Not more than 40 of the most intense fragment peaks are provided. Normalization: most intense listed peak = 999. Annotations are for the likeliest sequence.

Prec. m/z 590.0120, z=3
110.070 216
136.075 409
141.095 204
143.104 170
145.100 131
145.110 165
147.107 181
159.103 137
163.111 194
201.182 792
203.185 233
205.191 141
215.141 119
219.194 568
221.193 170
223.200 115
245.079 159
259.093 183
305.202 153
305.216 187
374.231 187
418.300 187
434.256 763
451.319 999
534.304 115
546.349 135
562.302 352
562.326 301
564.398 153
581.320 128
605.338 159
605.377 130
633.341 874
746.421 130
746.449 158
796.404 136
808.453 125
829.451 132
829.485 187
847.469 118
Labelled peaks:
451.319,y1
564.398,y2
434.256,b1
633.341,b3
746.449,b4
847.469,b5
829.485,b5-H2O
What it could be:
#1 (+304.21)-EQAITLDEIK(+304.21) [99%]
Formula: C64[13C]14H134N18[15N]2O25; Calculated mass: 1767.0239 Da; Bonds covered: 6 of 9; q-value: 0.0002; From protein: Ferredoxin-thioredoxin reductase catalytic chain, chloroplastic (Ahy_A05g022461, A0A445D116); Location: 132-141; Neutral mass: 1767.014 Da

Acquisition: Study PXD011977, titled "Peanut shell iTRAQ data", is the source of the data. Derived from Arachis hypogaea. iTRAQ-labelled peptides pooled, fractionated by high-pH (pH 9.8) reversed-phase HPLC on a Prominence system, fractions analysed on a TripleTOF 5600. Conditions of this sample: run type: fraction series; material: shell; extract: high-pH reversed-phase peptide fraction; itraq channels: mixed treatment conditions. Digestion of the proteins employed trypsin. Data acquired on TripleTOF 5600.